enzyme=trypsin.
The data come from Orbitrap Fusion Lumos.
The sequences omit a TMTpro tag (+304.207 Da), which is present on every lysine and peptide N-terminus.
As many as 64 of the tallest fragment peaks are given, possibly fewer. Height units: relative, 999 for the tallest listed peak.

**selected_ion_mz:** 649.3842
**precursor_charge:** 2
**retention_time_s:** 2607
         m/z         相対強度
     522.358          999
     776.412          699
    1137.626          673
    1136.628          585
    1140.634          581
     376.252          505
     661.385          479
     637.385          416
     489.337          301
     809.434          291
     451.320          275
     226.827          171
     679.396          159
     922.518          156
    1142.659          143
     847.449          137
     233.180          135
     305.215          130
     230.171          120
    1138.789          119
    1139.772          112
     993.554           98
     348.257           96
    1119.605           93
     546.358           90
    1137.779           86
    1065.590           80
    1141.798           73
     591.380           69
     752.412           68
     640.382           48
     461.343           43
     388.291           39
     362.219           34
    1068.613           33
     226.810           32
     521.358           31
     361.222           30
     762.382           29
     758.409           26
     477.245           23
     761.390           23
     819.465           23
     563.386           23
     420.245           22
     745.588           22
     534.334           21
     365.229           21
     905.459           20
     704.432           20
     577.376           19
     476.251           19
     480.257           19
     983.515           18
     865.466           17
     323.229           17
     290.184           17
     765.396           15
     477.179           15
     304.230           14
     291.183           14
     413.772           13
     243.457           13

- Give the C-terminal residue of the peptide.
  K = lysine.

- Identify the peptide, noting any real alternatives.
  AIGDN[+0.9840]AK
Posterior probability: 0.99

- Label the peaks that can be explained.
  - 305.22: cleaved tag
- 348.26: a1
- 376.25: b1
- 451.32: y1
- 461.34: a2
- 489.34: b2
- 522.36: y2
- 546.36: b3
- 637.39: y3
- 640.38: prec-H2O²⁺
- 661.39: b4
- 752.41: y4
- 758.41: b5-H2O
- 776.41: b5
- 809.43: y5
- 847.45: b6
- 922.52: y6

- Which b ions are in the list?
  b1, b2, b3, b4, b5 and b6.

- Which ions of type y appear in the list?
  y1, y2, y3, y4, y5 and y6.

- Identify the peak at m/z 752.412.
  m/z 752.412, ion y4, the last 4 residues (DNAK), charge 1+.